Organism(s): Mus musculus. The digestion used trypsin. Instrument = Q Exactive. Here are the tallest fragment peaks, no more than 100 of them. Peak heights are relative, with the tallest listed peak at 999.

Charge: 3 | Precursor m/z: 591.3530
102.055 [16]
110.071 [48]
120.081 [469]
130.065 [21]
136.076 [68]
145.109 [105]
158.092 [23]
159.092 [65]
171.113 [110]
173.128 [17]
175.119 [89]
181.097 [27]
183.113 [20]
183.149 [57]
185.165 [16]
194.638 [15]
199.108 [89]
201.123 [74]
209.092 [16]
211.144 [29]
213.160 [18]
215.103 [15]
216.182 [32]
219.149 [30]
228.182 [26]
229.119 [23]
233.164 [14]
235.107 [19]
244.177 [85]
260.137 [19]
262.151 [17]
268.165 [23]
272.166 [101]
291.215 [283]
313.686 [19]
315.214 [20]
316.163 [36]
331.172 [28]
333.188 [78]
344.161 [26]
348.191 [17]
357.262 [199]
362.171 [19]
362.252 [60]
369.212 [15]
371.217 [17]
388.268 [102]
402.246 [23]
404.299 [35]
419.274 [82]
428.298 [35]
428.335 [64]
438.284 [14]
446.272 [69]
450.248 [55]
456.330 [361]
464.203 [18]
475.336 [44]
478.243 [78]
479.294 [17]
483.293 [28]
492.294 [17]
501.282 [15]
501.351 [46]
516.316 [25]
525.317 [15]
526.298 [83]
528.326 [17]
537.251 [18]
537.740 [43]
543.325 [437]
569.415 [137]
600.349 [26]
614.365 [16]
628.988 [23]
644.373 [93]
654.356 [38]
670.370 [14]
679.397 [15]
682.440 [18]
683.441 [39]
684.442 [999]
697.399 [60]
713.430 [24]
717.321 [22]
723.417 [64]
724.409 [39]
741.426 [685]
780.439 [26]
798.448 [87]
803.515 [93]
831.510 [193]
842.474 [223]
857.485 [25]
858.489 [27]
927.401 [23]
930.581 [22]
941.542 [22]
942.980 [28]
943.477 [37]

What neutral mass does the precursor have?
1771.037 Da, where the mass equals 3 times (m/z − 1.00728).

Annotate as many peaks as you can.
175.119 [y1]; 333.188 [y3]; 446.272 [y4]; 543.325 [y5]; 272.166 [y5++]; 644.373 [y6]; 741.426 [y7]; 371.217 [y7++]; 842.474 [y8]; 941.542 [y9]; 244.177 [b1]; 357.262 [b2]; 456.330 [b3]; 569.415 [b4]; 684.442 [b5]; 831.510 [b6]; 930.581 [b7]; 158.092 [y1-NH3]; 316.163 [y3-NH3]; 525.317 [y5-H2O]; 526.298 [y5-NH3]; 313.686 [y6-H2O++]; 723.417 [y7-H2O]; 216.182 [a1]; 428.335 [a3]; 803.515 [a6]; 171.113 [internal LG]; 173.128 [internal VT-CO]; 181.097 [internal TP-H2O]; 183.113 [internal VT-H2O]; 183.149 [internal PL-CO]; 185.165 [internal LV-CO]; 199.108 [internal TP]; 201.123 [internal VT]; 211.144 [internal PL]; 213.160 [internal LV]; 229.119 [internal LD]; 268.165 [internal PLG]; 348.191 [internal FVT]; 362.171 [internal DFV]; 369.212 [internal TPLG]; 120.081 [imm F]; 145.109 [tag ion]

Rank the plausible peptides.
(itraq4)-VLVLDFVTPTPLGTR
Match probability: 99%
Alternative assignments: n/a

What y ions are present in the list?
y1, y3, y4, y5, y6, y7, y8 and y9.

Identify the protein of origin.
Thioredoxin reductase 1, cytoplasmic (Txnrd1, Q9JMH6), residues 152 to 166.